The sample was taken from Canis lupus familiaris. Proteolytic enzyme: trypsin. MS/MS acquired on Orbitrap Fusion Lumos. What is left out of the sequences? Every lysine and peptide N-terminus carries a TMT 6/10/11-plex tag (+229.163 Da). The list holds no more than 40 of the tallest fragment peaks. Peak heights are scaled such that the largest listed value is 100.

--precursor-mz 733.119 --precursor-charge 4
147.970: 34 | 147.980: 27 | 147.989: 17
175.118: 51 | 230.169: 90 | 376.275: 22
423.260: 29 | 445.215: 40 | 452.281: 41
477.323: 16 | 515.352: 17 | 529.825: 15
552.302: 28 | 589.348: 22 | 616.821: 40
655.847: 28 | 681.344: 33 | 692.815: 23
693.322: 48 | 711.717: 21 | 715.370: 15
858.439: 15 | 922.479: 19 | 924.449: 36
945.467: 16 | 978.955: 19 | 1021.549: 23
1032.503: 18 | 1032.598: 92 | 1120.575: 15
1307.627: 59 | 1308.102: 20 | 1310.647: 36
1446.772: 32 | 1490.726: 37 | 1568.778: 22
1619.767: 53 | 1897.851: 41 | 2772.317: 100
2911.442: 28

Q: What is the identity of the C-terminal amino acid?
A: Residue: arginine (R).

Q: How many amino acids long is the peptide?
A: 18 residues.

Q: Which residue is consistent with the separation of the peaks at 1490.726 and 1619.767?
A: The peaks are 129.041 apart, matching glutamate (E) with residue mass 129.043.

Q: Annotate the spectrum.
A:
175.118,y1
452.281,y6(2+)
1032.598,y7
655.847,y9(2+)
1568.778,y11
423.260,b3(2+)
552.302,b5(2+)
616.821,b6(2+)
681.344,b7(2+)
1490.726,b8
1619.767,b9
1897.851,b11
515.352,y2-17
230.169,tag ion

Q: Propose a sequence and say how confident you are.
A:
- KEEEEEEEEYDEGSNLKR (0.99)

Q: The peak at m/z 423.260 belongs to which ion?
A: m/z 423.260, ion b3(2+), the first 3 residues (KEE), charge 2+.